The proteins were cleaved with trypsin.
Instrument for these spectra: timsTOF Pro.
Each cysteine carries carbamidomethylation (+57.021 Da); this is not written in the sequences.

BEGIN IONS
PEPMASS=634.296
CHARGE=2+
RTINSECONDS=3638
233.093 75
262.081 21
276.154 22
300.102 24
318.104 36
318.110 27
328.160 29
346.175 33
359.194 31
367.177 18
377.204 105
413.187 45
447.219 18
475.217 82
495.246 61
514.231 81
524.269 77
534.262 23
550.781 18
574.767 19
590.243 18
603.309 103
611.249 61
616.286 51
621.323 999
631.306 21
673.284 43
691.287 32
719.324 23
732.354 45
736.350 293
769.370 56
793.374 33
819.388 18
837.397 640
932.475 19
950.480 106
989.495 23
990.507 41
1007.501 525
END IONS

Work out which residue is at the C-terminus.
Lysine, i.e. K.

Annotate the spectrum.
m/z 276.154: y2+
m/z 377.204: y3+
m/z 524.269: y4+
m/z 621.323: y5+
m/z 736.350: y6+
m/z 837.397: y7+
m/z 950.480: y8+
m/z 1007.501: y9+
m/z 318.110: b3+
m/z 359.194: y3-H2O+
m/z 603.309: y5-H2O+
m/z 719.324: y6-NH3+
m/z 819.388: y7-H2O+
m/z 932.475: y8-H2O+
m/z 989.495: y9-H2O+
m/z 495.246: y9-H2O++
m/z 300.102: b3-H2O+
m/z 413.187: b4-H2O+
m/z 514.231: b5-H2O+
m/z 233.093: a2+
m/z 346.175: int. PFT
m/z 475.217: int. PFTE

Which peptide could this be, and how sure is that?
EMGLTDPFTEK, almost certain, 99%

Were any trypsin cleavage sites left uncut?
Missed sites: 0.

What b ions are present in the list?
b3.

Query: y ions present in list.
y2, y3, y4, y5, y6, y7, y8 and y9.

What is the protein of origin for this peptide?
Heparin cofactor 2 (LOC113111808, A0A6P6QKF4, Carassius auratus), residues 422 to 432; it is shared, with other genes numbering 2.